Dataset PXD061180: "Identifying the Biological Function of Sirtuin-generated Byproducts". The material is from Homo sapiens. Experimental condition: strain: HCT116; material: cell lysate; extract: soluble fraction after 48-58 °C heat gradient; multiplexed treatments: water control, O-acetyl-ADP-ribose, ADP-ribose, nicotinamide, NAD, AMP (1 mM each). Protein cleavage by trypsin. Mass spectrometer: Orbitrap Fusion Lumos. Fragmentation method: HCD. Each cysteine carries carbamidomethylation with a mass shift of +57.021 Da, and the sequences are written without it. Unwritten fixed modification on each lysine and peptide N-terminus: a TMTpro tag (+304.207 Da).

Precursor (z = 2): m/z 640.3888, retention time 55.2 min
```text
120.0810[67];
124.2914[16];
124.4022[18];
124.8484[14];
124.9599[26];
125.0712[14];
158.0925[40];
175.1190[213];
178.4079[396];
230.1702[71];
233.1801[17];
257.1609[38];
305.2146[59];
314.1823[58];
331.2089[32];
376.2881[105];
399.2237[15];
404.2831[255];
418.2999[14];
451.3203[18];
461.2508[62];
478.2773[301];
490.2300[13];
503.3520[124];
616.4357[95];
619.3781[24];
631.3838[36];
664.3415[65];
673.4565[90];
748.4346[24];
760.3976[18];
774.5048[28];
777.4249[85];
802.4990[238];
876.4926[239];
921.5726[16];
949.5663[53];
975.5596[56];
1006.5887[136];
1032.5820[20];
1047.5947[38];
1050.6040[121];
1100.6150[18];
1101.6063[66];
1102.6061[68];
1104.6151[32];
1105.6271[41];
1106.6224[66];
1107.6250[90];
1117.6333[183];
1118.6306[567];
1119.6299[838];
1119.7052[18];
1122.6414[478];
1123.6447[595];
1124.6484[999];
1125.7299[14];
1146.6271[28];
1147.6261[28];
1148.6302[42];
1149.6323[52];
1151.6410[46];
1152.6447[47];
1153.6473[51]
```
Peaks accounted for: 120.0810 imm(F), 158.0925 y1-17, 175.1190 y1, 257.1609 y2-17, 305.2146 whole tag, 314.1823 y3-17, 331.2089 y3, 376.2881 a1, 399.2237 int(VLGE), 404.2831 b1, 461.2508 y4-17, 478.2773 y4, 503.3520 b2, 616.4357 b3, 631.3838 precursor-18^2, 664.3415 y6, 673.4565 b4, 760.3976 y7-17, 774.5048 a5, 777.4249 y7, 802.4990 b5, 876.4926 y8, 921.5726 a6, 949.5663 b6, 1006.5887 b7
Interpretation: VVLGEFGVR, high
Modified residues: only the fixed ones
Molecular formula: C53[13C]7H99N13[15N]2O15
Monoisotopic mass: 1278.7621 Da
Error: +0.8 ppm
Bond coverage: 8 of 8
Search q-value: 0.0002
Taxon: Homo sapiens
Precursor neutral mass: 1278.763 Da
Residues the ladder does not order: none